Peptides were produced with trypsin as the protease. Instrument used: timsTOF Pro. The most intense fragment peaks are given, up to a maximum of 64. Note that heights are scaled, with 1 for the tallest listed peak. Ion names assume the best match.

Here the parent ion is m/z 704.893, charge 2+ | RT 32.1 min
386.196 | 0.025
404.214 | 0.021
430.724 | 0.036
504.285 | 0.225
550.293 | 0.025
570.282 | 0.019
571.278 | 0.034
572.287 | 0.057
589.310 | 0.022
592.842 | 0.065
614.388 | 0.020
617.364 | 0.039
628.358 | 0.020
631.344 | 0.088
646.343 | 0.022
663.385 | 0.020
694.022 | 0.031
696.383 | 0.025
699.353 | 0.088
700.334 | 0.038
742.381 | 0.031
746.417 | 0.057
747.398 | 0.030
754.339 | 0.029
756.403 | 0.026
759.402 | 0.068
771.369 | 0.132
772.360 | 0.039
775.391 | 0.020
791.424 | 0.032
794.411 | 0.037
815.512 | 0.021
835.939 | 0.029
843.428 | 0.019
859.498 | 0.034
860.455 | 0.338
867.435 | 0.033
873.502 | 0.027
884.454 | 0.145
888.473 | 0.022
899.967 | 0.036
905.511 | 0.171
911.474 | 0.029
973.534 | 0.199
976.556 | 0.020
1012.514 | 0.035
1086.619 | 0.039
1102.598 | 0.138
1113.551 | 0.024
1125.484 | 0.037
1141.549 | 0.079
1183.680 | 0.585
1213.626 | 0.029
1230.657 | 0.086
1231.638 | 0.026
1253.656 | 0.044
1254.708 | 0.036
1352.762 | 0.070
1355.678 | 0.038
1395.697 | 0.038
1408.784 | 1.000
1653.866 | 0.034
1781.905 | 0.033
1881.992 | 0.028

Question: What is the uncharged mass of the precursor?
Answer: 1407.771 Da [(m/z − 1.00728) × 2].

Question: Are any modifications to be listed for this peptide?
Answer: The answer is no.

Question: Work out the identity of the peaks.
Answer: 504.29 y(4) | 617.36 y(5) | 746.42 y(6) | 859.50 y(7) | 973.53 y(8) | 1086.62 y(9) | 1183.68 y(10) | 1254.71 y(11) | 550.29 b(6) | 663.39 b(7) | 905.51 b(9) | 646.34 b(7)-17 | 775.39 b(8)-17 | 888.47 b(9)-17 | 696.38 parent-17^2 | 1408.78 parent

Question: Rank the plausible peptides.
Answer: GPAPLNLEIPPYK 99%
Probable co-eluting peptide: SEVQQQALQELTQNLQEK (3+), giving 404.21 y(3) | 631.34 y(5) | 759.40 y(6) | 771.37 b(7) | 860.46 y(7) | 884.45 b(8) | 1012.51 b(9) | 1141.55 b(10) | 1355.68 b(12)